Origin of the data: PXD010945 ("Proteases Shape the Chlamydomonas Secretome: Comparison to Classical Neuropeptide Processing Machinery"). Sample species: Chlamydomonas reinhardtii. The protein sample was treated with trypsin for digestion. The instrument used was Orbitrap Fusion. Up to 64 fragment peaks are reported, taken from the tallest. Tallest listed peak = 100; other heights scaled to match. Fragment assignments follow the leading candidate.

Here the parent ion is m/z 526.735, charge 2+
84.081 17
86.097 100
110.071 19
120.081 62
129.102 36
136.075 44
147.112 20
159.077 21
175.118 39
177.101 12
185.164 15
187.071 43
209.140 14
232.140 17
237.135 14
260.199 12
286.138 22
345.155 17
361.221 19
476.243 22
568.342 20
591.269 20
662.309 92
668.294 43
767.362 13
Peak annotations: 662.309 y_6, 120.081 immonium F, 187.071 b_2, 175.118 y_1, 476.243 y_4, 159.077 a_2, 591.269 y_5, 361.221 y_3
Best match: ADGFADDSVR
Match confidence: 99%
Modifications: none
Calculated mass: 1051.4571 Da
Share of listed intensity explained: 42%
Protein: RNA helicase (CHLRE_06g306850v5, A0A2K3DRJ8)
Location: 266-275
Taxon: Chlamydomonas reinhardtii
Neutral mass: 1051.455 Da
Residues the ladder does not order: A1-D2, G3-F4, S8-V9